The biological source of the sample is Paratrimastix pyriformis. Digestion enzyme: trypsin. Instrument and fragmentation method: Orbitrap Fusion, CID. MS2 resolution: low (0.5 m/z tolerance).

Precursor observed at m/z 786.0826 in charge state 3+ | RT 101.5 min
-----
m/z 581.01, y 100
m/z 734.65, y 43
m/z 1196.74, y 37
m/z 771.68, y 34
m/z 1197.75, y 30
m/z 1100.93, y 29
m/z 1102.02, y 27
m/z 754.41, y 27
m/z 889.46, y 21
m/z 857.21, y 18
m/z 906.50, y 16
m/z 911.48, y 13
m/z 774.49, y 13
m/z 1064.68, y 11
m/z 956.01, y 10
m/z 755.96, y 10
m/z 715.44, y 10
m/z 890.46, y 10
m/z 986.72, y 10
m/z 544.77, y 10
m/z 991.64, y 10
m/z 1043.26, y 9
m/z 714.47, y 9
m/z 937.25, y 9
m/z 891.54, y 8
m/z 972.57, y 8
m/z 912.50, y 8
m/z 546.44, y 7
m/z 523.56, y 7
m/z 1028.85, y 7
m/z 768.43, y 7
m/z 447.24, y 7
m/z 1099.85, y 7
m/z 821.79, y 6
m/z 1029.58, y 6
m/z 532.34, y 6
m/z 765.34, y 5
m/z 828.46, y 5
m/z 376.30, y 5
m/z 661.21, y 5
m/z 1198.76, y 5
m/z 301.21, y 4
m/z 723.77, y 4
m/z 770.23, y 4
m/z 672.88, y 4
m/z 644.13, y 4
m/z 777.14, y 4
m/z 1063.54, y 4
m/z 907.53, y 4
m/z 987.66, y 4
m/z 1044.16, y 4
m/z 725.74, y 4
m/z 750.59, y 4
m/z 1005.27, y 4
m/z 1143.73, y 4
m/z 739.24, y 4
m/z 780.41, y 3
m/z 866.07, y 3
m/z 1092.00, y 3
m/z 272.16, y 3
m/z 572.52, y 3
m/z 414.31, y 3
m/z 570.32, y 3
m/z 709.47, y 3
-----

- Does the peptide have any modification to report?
  Yes. The peptide carries the following: a TMT 6/10/11-plex tag on the N-terminus, carbamidomethylation on C4 and carbamidomethylation on C15.

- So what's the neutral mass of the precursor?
  2355.226 Da. Working: subtract the proton mass 1.00728 from the m/z, then multiply by 3.

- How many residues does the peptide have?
  19 residues.

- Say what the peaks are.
  y_2 +PR = 272.16, y_6 = 715.44, y_8 +PV = 911.48, y_11 +PST = 1196.74, y_13 2+ +RD = 734.65, b_1 +[TMT6plex]-A = 301.21, b_2 +L = 414.31, b_5 +SC[Carbamidomethyl]L = 774.49, b_6 +D = 889.46, b_8 2+ +RD = 581.01, b_10 2+ +PS = 672.88, b_12 2+ +TP = 771.68, b_14 2+ +VA = 857.21, b_15 2+ +C[Carbamidomethyl] = 937.25, b_16 2+ +V = 986.72, b_17 2+ +L = 1043.26, b_11-H2O 2+ = 714.47, b_6 13C = 890.46, y_8 13C = 912.50, y_11 13C = 1197.75

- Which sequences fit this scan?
  [TMT6plex]-ALSC[Carbamidomethyl]LDRDPSTPVAC[Carbamidomethyl]VLPR
Assignment confidence: confident, 99%

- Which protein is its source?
  CUE domain-containing protein (PAPYR_6616, A0ABQ8UIP9), residues 597 to 615.